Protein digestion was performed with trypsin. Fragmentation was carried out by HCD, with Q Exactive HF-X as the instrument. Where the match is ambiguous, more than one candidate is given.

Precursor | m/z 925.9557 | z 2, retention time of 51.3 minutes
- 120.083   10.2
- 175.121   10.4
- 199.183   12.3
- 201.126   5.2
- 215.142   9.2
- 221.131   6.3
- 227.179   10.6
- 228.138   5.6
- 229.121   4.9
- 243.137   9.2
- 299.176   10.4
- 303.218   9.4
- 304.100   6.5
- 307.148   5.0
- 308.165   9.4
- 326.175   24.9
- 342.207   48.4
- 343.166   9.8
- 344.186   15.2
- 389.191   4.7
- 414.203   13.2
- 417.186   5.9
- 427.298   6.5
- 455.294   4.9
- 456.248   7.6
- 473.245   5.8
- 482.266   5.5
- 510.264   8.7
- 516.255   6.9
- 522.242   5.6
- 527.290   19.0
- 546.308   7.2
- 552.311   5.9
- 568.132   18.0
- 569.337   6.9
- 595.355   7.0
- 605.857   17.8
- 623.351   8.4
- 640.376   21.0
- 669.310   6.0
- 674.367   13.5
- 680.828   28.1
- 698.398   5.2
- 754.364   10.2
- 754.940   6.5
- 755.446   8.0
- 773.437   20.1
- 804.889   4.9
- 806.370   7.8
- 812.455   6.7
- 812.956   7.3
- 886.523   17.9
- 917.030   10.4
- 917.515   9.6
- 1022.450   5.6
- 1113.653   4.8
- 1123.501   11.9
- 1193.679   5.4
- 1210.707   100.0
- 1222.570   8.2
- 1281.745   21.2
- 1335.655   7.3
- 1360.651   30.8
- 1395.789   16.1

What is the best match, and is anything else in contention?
{"ELTFPDTIQHFTNC[Carbamidomethyl]K": "99%"}

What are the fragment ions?
120.08 [imm F], 215.14 [a2], 243.14 [b2], 307.15 [y2], 326.18 [b3-H2O], 344.19 [b3], 473.25 [b4-H2O], 522.24 [y4], 669.31 [y5], 680.83 [y11 2+], 754.36 [y12 2+], 804.89 [y13 2+], 806.37 [y6], 1360.65 [y11]
Apparently also in the isolation window: GMDIVIVTTANTDEESR/2 at m/z 925.96, with 175.12 [y1], 304.10 [b3], 417.19 [b4], 516.26 [b5], 1022.45 [y9], 1123.50 [y10], 1222.57 [y11], 1335.66 [y12]